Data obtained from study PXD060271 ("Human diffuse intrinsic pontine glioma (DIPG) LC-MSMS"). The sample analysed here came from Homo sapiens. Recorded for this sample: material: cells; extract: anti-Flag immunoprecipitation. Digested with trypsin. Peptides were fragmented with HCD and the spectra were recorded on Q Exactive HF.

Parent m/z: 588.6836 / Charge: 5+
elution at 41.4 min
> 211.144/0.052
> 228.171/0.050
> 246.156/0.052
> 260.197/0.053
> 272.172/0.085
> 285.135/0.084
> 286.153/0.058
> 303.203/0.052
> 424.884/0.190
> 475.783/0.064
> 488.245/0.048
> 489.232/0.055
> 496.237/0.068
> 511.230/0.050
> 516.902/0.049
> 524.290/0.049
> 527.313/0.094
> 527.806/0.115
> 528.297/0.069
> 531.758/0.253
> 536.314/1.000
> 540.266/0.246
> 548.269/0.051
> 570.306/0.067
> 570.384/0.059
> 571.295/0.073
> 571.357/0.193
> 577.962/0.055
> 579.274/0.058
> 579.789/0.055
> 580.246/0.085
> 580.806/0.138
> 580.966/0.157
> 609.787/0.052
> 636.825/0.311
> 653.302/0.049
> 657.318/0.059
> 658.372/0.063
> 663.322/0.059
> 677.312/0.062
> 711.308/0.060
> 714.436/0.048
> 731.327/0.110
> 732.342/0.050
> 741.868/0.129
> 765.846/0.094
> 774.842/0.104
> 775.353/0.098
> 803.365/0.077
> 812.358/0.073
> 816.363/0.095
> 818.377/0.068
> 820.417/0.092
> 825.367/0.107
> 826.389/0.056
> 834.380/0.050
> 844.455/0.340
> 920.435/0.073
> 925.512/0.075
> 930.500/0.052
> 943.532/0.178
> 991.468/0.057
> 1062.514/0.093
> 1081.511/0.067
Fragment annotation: 548.269: y5, 677.312: y6, 920.435: y8, 991.468: y9, 496.237: y9(2+), 1062.514: y10, 531.758: y10(2+), 636.825: y12(2+), 424.884: y12(3+), 657.318: b5, 1081.511: b8, 609.787: b9(2+), 653.302: b10(2+), 834.380: b14(2+), 579.789: y11-NH3(2+), 731.327: b12-H2O(2+), 774.842: b13-H2O(2+), 825.367: b14-H2O(2+)
Proposed sequence: IREEELC(pam)HHSSSSTPLAADKESQGEK [0.35]